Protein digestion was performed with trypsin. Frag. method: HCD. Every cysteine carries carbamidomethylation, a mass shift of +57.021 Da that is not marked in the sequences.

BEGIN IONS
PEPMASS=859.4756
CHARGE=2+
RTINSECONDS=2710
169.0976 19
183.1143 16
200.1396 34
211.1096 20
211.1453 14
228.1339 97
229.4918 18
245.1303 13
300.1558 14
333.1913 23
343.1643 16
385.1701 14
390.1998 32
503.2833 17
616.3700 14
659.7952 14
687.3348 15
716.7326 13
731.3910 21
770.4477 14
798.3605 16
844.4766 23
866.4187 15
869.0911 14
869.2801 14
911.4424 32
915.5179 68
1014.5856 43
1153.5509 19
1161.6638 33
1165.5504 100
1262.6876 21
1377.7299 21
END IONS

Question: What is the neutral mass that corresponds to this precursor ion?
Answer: M = (m/z − 1.00728) × 2 = 1716.937 Da.

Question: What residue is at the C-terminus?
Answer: Residue: lysine (K).

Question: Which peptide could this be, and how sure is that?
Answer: LNIDTFVALDLLNEK
Match confidence: 99%

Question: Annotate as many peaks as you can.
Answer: 228.1339 = b2, 915.5179 = y8, 1014.5856 = y9, 200.1396 = a2, 1161.6638 = y10, 390.1998 = y3, 844.4766 = y7, 1262.6876 = y11, 1377.7299 = y12, 731.3910 = y6, 211.1096 = b2-NH3, 503.2833 = y4, 343.1643 = internal NID, 687.3348 = b6-NH3, 616.3700 = y5, 300.1558 = internal ALD

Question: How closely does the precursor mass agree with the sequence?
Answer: Calc. m/z 859.4722, error +4.0 ppm.

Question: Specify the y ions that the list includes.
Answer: y3, y4, y5, y6, y7, y8, y9, y10, y11 and y12.